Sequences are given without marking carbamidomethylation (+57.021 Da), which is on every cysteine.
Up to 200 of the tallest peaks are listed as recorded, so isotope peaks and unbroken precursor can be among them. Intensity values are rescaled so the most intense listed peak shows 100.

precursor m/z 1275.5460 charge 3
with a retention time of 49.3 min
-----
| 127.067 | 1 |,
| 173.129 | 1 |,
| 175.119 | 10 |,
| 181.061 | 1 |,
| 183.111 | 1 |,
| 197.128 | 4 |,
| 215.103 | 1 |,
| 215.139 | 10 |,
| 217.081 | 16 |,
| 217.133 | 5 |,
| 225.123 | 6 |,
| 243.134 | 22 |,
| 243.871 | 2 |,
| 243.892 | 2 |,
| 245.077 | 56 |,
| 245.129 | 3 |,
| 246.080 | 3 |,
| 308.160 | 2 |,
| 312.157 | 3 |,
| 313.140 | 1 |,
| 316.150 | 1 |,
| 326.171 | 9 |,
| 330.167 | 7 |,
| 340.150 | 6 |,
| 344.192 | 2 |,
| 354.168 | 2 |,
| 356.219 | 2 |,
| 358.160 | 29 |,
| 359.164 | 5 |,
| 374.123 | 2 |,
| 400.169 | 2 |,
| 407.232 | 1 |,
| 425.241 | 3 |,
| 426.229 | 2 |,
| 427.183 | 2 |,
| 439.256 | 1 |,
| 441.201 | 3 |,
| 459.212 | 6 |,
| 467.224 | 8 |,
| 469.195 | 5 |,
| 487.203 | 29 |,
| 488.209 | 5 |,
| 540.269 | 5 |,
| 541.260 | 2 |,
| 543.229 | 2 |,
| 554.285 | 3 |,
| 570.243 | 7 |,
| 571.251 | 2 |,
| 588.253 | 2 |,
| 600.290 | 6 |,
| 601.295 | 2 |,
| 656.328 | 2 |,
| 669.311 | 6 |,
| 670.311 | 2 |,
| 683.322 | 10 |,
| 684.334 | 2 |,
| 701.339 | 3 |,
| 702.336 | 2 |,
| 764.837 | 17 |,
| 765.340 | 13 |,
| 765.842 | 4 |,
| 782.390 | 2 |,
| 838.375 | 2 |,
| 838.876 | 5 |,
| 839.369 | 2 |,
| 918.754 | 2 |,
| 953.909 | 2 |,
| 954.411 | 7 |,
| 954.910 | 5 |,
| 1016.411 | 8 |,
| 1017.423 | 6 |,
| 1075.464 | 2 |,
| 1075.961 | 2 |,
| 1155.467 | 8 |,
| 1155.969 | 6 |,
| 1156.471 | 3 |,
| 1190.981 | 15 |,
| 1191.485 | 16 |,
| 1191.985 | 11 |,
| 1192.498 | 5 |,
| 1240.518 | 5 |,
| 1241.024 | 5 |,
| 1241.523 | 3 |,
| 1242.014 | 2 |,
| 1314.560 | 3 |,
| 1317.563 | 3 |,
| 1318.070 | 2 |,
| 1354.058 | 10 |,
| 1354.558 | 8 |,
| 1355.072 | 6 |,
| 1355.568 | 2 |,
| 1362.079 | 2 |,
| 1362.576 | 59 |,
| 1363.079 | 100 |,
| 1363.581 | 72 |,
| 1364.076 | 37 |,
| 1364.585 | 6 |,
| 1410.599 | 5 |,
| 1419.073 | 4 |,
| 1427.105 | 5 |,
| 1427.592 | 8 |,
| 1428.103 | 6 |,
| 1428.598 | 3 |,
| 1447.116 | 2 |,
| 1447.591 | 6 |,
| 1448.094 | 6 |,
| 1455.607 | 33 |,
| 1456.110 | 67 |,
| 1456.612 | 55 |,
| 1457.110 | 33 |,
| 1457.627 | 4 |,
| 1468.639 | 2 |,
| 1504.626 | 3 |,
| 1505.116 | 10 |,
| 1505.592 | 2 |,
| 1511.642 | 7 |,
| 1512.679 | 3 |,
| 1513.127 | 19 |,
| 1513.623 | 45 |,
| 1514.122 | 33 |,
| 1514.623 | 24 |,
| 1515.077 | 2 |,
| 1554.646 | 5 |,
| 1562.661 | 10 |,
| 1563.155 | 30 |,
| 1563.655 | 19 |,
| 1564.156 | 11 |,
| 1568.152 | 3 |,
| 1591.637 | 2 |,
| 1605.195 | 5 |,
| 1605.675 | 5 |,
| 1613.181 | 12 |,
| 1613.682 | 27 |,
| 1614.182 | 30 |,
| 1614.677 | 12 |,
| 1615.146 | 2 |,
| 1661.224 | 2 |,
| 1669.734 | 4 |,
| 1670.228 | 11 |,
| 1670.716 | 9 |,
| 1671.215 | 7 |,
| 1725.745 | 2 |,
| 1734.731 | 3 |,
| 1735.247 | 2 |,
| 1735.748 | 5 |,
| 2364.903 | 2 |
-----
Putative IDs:
#1 DEIELTVDGEPFVACNECAFPVCRPCYEYER - firm
Molecular formula: C164H242N42O56S4
Precursor error: -2.6 ppm
Backbone bonds with an ion: 19 of 30
Measured neutral mass: 3823.616 Da
Order not fixed by the main ion series: D1-E2, P11-F12, N16-E17, C18-A19, P21-R24, P25-E28, Y29-E30
Identified fragments:
1363.08 → y21++ M+1
1363.58 → y21++ M+2
1456.11 → y23++ M+1
1362.58 → y21++
245.08 → b2
1456.61 → y23++ M+2
1513.62 → y24++ M+1
1364.08 → y21++ M+3
1457.11 → y23++ M+3
1455.61 → y23++
1514.12 → y24++ M+2
1614.18 → y26++ M+2
1563.16 → y25++ M+1
487.20 → b4
358.16 → b3
1613.68 → y26++ M+1
1514.62 → y24++ M+3
243.13 → internal-EI
1563.66 → y25++ M+2
1513.13 → y24++
764.84 → y11++
1191.49 → y18++ M+1
217.08 → a2
1190.98 → y18++
765.34 → y11++ M+1
1614.68 → y26++ M+3
1613.18 → y26++
1670.23 → y27++ M+1
1564.16 → y25++ M+3
1191.99 → y18++ M+2
175.12 → y1
215.14 → internal-LT
683.32 → b6-H2O
1354.06 → y21-NH3++
1562.66 → y25++
1670.72 → y27++ M+2
1354.56 → y21-NH3++ M+1
467.22 → y3
1016.41 → y7
1155.47 → y17++
1511.64 → y11-NH3
1671.22 → y27++ M+3
330.17 → a3
600.29 → b5
225.12 → internal-EI-H2O
340.15 → b3-H2O
459.21 → a4
1155.97 → y17++ M+1
1017.42 → y7 M+1
488.21 → b4 M+1
359.16 → b3 M+1
469.20 → b4-H2O
1241.02 → y19++ M+1
217.13 → internal-PF-CO
1240.52 → y19++
1427.11 → y22++
197.13 → internal-PV
1669.73 → y27++
765.84 → y11++ M+2
246.08 → b2 M+1
1314.56 → y9-H2O
245.13 → internal-PF
701.34 → b6
1241.52 → y19++ M+2
1156.47 → y17++ M+2
1504.63 → y24-NH3++
953.91 → y14++
782.39 → b7-H2O
1447.12 → y23-NH3++
838.38 → y12++
1075.46 → y16++
1661.22 → y27-NH3++
702.34 → b6 M+1
1725.75 → y28-NH3++
1075.96 → y16++ M+1
356.22 → internal-IEL
601.30 → b5 M+1
316.15 → internal-TVD
215.10 → internal-VD

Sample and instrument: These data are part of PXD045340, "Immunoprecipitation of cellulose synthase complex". The sample under study is from Arabidopsis thaliana. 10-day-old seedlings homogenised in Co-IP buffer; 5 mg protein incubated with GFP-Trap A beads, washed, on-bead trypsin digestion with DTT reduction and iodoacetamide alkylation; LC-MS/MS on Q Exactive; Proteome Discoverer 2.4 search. The sample: material: seedlings; genotype: expressing LTi6b-GFP; treatment: control bait LTi6b-GFP; time: 10 days old; extract: GFP-Trap immunoprecipitation, on-bead trypsin digest. Enzymatic digestion was performed using trypsin. Which instrument and fragmentation? Q Exactive and HCD.